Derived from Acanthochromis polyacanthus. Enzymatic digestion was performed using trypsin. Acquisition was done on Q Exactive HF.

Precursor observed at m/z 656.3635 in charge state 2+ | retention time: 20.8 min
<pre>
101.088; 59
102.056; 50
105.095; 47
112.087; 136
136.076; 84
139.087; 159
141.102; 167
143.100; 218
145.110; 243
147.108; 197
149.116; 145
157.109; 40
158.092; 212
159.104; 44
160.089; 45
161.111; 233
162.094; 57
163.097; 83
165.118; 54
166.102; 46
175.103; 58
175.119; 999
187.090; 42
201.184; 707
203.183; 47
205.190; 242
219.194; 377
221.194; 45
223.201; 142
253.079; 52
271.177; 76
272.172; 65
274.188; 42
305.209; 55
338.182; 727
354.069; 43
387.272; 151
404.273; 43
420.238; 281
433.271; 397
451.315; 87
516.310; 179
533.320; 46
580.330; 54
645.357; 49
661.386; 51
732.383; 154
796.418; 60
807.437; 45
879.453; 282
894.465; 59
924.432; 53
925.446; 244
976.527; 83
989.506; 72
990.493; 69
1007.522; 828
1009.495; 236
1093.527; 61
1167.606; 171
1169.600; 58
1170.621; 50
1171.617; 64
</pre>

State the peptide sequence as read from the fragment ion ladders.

The uncharged mass of the precursor at m/z 656.3635 (2+) is 1310.712 Da.

y ladder as read from the C-terminus, with water plus a proton (19.018) as the base:
y1 175.119: +156.101 = R
y3 387.272: +212.153 = a gap (could be L/I + V, in either order)
y4 516.310: +129.038 = E
y5 645.357: +129.047 = E
y6 732.383: +87.026 = S
y7 879.453: +147.070 = F
Mass difference, last y ion to MH+: 432.27 = Q with the terminal +304.21

For the b series, read from the N-terminus and start from a proton (1.007):
b1 433.271: +432.264 = Q with the terminal +304.21
b2 580.330: +147.059 = F
b4 796.418: +216.088 = a gap (could be C + L/I, or D + T, or E + S, in either order)
b5 925.446: +129.028 = E
MH+ - H2O - last b ion: 368.26 = an open gap

What the steps support is [+304.2054]-QFSEE<gap 212.153>R; they leave the rest open.

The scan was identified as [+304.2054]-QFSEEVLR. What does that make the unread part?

- VL: calculated 212.152, observed 212.153
The peptide's calculated mass is 1310.714 Da.

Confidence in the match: near certain
Fragment matches:
  102.056 imm. E
  112.087 imm. R-NH3
  157.109 y1-H2O
  158.092 y1-NH3
  175.119 y1
  271.177 y2-NH3
  387.272 y3
  433.271 b1
  516.310 y4
  580.330 b2
  645.357 y5
  732.383 y6
  796.418 b4
  879.453 y7
  925.446 b5